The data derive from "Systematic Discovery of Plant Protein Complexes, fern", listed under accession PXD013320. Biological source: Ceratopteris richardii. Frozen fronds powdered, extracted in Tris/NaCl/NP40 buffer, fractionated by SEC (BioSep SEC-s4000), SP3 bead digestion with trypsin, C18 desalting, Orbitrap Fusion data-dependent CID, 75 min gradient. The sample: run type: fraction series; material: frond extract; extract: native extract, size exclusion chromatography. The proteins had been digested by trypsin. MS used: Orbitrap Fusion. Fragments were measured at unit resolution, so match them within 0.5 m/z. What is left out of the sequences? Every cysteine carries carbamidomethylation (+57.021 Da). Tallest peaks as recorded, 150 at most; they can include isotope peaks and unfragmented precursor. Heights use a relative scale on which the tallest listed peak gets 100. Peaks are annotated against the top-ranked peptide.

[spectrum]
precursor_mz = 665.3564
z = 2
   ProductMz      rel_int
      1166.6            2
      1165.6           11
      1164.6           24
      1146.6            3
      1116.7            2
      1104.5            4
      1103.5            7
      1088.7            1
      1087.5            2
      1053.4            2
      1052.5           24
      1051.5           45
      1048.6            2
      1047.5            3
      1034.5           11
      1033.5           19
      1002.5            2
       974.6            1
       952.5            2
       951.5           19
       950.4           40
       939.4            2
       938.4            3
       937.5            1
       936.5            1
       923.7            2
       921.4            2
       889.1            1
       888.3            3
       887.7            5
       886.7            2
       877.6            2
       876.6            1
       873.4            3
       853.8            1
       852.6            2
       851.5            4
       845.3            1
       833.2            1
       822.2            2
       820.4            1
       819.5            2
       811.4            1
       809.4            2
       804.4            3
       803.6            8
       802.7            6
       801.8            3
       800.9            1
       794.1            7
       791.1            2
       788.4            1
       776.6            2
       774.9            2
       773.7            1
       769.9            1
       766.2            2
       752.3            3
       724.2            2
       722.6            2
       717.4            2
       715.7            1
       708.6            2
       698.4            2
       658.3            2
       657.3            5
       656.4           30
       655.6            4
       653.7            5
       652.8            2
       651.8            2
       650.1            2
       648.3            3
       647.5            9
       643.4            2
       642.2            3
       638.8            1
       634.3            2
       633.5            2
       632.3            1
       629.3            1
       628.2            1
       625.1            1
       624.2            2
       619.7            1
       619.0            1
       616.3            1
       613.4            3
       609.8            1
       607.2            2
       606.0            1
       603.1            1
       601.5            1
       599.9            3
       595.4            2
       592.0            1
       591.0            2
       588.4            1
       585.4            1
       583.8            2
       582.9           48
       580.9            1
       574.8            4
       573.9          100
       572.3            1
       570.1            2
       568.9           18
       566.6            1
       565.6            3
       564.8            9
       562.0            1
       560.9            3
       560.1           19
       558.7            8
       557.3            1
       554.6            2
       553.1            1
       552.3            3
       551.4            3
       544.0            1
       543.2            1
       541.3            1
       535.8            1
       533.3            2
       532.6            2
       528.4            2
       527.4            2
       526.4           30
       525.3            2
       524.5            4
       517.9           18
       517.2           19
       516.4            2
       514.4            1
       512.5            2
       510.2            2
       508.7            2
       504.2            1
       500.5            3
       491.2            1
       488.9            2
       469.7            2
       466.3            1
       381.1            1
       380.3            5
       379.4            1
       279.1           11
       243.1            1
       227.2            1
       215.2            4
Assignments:
- 279.1: y2+
- 380.3: y3+
- 381.1: y3+ isotope
- 526.4: b10++
- 573.9: b11-H2O++
- 582.9: b11++
- 656.4: parent-H2O++
- 851.5: b8+
- 852.6: b8+ isotope
- 873.4: y8+
- 950.4: b9+
- 951.5: b9+ isotope
- 1002.5: y9+
- 1033.5: b10-H2O+
- 1034.5: b10-H2O+ isotope
- 1051.5: b10+
- 1052.5: b10+ isotope
- 1103.5: y10+
- 1104.5: y10+ isotope
- 1146.6: b11-H2O+
- 1164.6: b11+
- 1165.6: b11+ isotope
ID: LLTEAGHEVTLF
Match probability: 99%
Monoisotopic mass: 1328.6976 Da; Mass error: +0.5 ppm; Protein match: NAD-dependent epimerase/dehydratase domain-containing protein (KP509_11G048000, A0A8T2TU57); Neutral mass: 1328.698 Da; Stretches of unproven order: A5-E8